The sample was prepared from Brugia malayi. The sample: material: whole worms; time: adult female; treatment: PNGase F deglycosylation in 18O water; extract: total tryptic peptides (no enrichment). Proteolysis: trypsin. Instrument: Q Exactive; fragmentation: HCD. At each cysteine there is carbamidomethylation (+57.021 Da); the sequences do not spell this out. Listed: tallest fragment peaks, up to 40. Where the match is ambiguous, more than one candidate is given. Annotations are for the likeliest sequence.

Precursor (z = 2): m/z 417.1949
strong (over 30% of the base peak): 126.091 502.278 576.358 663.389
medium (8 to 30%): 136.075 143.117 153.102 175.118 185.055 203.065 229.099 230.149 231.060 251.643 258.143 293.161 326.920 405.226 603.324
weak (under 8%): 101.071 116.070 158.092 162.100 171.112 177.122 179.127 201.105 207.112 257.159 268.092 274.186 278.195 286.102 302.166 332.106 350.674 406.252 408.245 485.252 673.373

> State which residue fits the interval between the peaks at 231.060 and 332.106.
Peak-to-peak difference 101.046; matches threonine (T), residue mass 101.048.

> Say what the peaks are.
158.09: y1-NH3 | 175.12: y1 | 203.07: a2 | 231.06: b2 | 251.64: y4++ | 257.16: y2-NH3 | 274.19: y2 | 293.16: y5-H2O++ | 302.17: y5++ | 332.11: b3 | 350.67: y6-H2O++ | 405.23: y3 | 485.25: y4-NH3 | 502.28: y4 | 603.32: y5

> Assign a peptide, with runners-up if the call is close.
DDTPMVR
Chance of being right: 0.99

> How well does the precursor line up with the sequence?
With a calculated m/z of 417.1947, the error comes to +0.4 ppm.

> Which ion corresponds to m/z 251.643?
At m/z 251.643: y4++, corresponding to the last 4 residues (PMVR), charge 2+.

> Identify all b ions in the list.
b2 and b3.

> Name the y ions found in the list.
y1, y2, y3, y4 and y5.